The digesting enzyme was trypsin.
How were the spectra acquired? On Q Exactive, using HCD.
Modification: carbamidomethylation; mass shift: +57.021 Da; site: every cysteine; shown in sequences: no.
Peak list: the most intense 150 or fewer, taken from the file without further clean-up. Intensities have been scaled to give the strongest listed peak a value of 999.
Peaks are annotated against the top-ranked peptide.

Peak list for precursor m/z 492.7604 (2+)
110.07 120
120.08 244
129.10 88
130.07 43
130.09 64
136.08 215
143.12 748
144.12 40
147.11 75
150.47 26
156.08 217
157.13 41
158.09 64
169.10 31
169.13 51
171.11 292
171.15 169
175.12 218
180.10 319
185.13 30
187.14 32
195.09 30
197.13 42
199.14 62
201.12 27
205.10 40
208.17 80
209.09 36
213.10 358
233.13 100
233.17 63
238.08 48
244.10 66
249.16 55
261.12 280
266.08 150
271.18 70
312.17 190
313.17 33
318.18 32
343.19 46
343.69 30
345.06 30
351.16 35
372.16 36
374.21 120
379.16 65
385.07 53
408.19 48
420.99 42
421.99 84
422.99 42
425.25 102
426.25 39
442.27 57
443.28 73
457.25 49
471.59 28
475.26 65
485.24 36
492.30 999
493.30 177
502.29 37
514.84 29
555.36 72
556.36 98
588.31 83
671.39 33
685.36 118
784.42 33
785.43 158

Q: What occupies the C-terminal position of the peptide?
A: H (histidine).

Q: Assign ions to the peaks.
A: 156.08 -> y_1, 213.10 -> y_2, 312.17 -> y_3, 425.25 -> y_4, 588.31 -> y_5, 685.36 -> y_6, 343.19 -> y_6++, 171.11 -> b_2, 195.09 -> y_2-H2O, 143.12 -> a_2, 374.21 -> internal-PYL, 110.07 -> imm(H), 136.08 -> imm(Y), 144.12 -> a_2 M+1, 313.17 -> y_3 M+1, 426.25 -> y_4 M+1

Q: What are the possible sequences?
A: GIEPYLVGH [99%]

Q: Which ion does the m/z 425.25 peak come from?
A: The peak at m/z 425.25 is the ion y_4, which here means the last 4 residues (LVGH), charge 1+.

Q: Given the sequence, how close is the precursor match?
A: The theoretical value, m/z 492.7611, yields a relative error of -1.4 ppm.